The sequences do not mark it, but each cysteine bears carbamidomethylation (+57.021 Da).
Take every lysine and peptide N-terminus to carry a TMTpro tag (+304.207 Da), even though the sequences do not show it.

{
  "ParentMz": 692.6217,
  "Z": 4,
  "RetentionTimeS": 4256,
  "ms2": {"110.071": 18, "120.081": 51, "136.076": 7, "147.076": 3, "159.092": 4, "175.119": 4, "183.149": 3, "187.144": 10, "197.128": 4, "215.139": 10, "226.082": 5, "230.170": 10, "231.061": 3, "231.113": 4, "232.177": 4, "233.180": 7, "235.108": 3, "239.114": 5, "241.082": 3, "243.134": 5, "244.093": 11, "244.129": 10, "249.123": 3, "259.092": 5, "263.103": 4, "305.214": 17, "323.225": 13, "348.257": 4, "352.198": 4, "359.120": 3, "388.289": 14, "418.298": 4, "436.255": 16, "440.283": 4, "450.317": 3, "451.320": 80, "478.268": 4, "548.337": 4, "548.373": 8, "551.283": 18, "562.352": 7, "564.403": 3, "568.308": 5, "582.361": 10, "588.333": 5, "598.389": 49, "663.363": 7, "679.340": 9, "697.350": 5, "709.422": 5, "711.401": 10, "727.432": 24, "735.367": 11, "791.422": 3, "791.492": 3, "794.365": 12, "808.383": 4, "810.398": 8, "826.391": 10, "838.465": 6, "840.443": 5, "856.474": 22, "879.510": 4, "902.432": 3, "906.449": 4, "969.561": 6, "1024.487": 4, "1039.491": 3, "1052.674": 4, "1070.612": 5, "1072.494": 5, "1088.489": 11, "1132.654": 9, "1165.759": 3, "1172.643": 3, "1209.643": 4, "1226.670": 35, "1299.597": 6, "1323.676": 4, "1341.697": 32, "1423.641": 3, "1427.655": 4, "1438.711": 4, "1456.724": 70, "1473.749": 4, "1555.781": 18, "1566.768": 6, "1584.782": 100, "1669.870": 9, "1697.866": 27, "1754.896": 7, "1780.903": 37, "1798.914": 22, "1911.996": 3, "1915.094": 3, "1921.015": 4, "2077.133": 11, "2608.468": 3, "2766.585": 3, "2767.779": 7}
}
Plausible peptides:
- MDQDKDDQITLEEFK: 99%
Modifications: only the fixed ones
Formula: C102[13C]21H198N22[15N]6O40S
Theoretical neutral mass: 2766.4567 Da
Error: +0.3 ppm
Matched intensity: 67%
From protein: Hippocalcin-like protein 4 (Hpcal4, P35332)
Ion assignments:
451.320 y1 +K
598.389 y2 +F
727.432 y3 +E
856.474 y4 +E
969.561 y5 +L
1070.612 y6 +T
436.255 b1 +M
551.283 b2 +D
679.340 b3 +Q
794.365 b4 +D
1226.670 b5 +K
1341.697 b6 +D
1456.724 b7 +D
1584.782 b8 +Q
1697.866 b9 +I
1798.914 b10 +T
1911.996 b11 +L
709.422 y3-H2O
838.465 y4-H2O
1209.643 b5-NH3
1323.676 b6-H2O
1438.711 b7-H2O
1566.768 b8-H2O
1780.903 b10-H2O
1669.870 a9
187.144 internal-IT-CO
197.128 internal-IT-H2O
215.139 internal-IT
231.061 internal-DD
241.082 internal-EE-H2O
243.134 internal-LE
244.093 internal-DQ
259.092 internal-EE
359.120 internal-DQD
548.337 internal-DK
663.363 internal-DKD
791.422 internal-DQDK
120.081 imm(F)
305.214 tag ion

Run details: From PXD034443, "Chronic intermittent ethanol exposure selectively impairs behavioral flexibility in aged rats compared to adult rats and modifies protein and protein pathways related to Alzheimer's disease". Material from Rattus norvegicus was analysed. Sample conditions: material: hippocampus; time: aged (70 weeks old at start); tmt mix: ethanol gavage and water gavage rats; fraction: 20. Enzyme used for proteolysis: trypsin. Analysis was carried out on Q Exactive HF.